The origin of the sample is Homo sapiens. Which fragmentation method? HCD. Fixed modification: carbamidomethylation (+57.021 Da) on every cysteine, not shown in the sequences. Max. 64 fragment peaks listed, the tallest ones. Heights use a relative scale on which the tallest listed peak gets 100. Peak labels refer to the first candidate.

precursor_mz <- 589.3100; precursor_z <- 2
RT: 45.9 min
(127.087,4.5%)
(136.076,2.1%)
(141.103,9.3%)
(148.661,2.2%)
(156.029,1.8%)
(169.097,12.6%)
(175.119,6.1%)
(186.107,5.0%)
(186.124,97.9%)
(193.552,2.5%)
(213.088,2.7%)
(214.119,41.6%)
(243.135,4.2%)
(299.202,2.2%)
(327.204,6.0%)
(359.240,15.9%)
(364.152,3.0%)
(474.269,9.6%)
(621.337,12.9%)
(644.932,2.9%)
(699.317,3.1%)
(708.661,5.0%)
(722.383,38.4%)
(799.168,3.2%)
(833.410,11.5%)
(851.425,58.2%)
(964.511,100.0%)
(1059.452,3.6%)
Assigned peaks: 175.119 is y1; 186.124 is a2; 214.119 is b2; 243.135 is IE internal; 327.204 is b3; 359.240 is y3; 364.152 is TFD internal; 474.269 is y4; 621.337 is y5; 722.383 is y6; 833.410 is y7-18; 851.425 is y7; 964.511 is y8
Candidate: NVIETFDIAR
P(correct): 90%
Molecular formula: C52H84N14O17
Mass error: -7.2 ppm
Intensity explained: 87%
Backbone bonds with an ion: 7 of 9
Source protein: START domain-containing protein 10 (STARD10, Q9Y365)
Protein's organism: Homo sapiens
Precursor neutral mass: 1176.605 Da
Order taken from the database: N1-V2, I8-A9